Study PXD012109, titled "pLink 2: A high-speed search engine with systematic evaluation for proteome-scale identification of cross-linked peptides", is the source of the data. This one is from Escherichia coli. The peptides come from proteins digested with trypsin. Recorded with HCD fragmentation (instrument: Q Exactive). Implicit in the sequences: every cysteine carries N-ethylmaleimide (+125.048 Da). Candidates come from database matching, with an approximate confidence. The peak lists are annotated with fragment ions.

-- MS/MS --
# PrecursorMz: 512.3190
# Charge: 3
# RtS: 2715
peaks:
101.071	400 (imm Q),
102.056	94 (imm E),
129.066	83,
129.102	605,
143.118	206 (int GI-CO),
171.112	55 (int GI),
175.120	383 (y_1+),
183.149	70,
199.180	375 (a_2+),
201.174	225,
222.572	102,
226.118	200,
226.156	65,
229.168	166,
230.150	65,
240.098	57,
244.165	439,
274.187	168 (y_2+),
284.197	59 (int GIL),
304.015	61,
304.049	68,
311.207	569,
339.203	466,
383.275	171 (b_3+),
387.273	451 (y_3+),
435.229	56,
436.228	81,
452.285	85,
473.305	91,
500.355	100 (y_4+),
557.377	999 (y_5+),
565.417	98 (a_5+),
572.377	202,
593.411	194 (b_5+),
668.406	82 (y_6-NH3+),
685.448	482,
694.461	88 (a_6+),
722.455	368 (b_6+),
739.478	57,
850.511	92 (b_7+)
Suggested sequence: LIRPLEQQGILVR - very strong
Molecular formula: C69H123N21O18 | Calculated monoisotopic mass: 1533.9355 Da | Intensity explained: 50% | Cleavage: one end was not made by the enzyme